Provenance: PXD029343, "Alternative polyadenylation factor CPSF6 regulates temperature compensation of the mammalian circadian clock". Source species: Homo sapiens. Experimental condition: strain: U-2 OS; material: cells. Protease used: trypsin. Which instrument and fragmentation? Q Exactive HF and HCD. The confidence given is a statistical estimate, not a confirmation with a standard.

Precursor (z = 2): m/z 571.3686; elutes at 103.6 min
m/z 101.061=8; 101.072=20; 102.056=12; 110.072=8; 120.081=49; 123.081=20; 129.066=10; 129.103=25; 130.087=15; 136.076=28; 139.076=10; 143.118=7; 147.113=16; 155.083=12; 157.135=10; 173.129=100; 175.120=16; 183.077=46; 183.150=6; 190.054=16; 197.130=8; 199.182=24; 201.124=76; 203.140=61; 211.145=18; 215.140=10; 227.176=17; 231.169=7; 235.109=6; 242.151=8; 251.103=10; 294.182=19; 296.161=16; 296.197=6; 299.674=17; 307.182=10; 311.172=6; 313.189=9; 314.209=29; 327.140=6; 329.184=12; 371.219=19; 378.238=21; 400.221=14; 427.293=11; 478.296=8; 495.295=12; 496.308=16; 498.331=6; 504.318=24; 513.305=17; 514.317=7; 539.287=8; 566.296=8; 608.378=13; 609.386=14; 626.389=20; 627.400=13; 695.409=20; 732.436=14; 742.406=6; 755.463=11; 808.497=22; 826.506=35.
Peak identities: 203.140 -> y2+ +LA; 201.124 -> b2+ +TV; 314.209 -> b3+ +L; 427.293 -> b4+ +L; 755.463 -> b7+ +SLQ; 826.506 -> b8+ +A; 296.197 -> b3-H2O+; 808.497 -> b8-H2O+; 173.129 -> a2+; 311.172 -> SLQ-H2O internal; 313.189 -> LQA internal; 329.184 -> SLQ internal; 400.221 -> SLQA internal; 101.072 -> Q immonium
Interpretation: TVLLSLQALLA, very high
Modifications: none | Formula: C53H96N12O15 | Calculated monoisotopic mass: 1140.7118 Da | Precursor mass error: +9.5 ppm | Cleavages seen: 6 of 10 | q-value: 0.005 | Precursor neutral mass: 1140.723 Da | Residues whose order the peaks leave open: T1-V2, S5-Q7, L10-A11